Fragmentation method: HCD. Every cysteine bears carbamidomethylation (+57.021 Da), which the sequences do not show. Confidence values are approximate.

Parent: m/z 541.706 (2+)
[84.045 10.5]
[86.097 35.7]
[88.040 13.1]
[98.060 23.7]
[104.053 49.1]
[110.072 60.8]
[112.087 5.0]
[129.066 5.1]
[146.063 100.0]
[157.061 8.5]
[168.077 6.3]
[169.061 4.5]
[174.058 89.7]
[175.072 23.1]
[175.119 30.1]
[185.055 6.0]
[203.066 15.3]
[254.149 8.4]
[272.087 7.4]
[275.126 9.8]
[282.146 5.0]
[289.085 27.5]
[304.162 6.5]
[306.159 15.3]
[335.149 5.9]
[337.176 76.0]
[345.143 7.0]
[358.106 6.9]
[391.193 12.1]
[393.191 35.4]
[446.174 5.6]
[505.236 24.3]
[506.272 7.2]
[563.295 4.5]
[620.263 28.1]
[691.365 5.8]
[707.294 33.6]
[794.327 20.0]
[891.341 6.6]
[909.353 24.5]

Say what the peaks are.
y(1) (175.119), y(2) (304.162), y(3) (391.193), y(4) (505.236), y(5) (620.263), y(6) (707.294), y(7) (794.327), y(8) (909.353), b(1) (174.058), b(2) (289.085), y(6)-H2O++ (345.143), y(8)-H2O (891.341), y(8)-H2O++ (446.174), b(3)-H2O (358.106), a(1) (146.063), internal SS-H2O (157.061), internal SS (175.072), internal DS-H2O (185.055), internal DS (203.066), imm(E-H2O) (84.045), imm(D) (88.040), imm(M) (104.053), imm(R-NH3) (112.087)

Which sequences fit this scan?
[+42.0106]-MDSSDNSER
Est. probability: 0.99

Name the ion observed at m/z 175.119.
For m/z 175.119, the assignment is y(1): the last residue (R), charge 1+.